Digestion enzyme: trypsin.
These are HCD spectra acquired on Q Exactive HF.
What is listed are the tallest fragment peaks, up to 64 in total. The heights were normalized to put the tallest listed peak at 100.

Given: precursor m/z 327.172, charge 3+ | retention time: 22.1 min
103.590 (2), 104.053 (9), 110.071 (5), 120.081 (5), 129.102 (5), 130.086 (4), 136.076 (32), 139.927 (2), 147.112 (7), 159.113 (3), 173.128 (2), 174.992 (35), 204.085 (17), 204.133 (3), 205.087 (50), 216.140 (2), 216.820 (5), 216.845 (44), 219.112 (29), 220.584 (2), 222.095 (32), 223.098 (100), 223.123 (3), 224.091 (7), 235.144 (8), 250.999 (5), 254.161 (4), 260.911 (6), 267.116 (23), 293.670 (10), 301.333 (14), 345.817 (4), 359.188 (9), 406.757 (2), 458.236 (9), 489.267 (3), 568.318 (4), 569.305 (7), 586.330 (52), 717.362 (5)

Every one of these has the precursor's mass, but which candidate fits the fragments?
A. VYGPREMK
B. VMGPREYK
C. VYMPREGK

C = VYMPREGK.

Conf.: 98%
Fragment annotation:
104.053  imm. M
129.102  y1-H2O
130.086  y1-NH3
136.076  imm. Y
147.112  y1
204.133  y2
235.144  a2
293.670  y5^2+
359.188  y6^2+
568.318  y5-H2O
569.305  y5-NH3
586.330  y5
717.362  y6